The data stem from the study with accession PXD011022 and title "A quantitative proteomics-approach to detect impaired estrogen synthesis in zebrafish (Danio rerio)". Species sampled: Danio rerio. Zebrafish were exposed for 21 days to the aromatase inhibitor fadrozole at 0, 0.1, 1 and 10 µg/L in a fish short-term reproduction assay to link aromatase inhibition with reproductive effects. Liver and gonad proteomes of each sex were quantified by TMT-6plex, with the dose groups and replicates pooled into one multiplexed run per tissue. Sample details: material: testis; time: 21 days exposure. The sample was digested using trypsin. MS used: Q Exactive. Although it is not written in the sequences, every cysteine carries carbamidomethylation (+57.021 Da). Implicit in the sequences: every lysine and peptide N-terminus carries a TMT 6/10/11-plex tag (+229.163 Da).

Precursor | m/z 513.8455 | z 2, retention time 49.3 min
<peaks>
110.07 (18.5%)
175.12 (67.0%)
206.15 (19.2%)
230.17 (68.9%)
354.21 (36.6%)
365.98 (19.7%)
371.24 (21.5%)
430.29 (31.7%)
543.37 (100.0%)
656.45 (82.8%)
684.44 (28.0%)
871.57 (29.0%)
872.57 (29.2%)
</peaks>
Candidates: {"LSIIPVR": "fairly confident"}
PTMs: only the fixed ones
Molecular formula: C45[13C]4H88N11[15N]O11
Mass error: -3.5 ppm
Matched intensity: 79%
Bonds covered: 5 of 6
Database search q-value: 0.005
Protein match: Small ribosomal subunit protein uS5 (rps2, Q6NWC3)
Residues: 146-152
Residues whose order the peaks leave open: P5-V6
Explained peaks: y1 = 175.12, y3 = 371.24, y6 = 684.44, b2 = 430.29, b3 = 543.37, b4 = 656.45, y3-NH3 = 354.21, cleaved tag = 230.17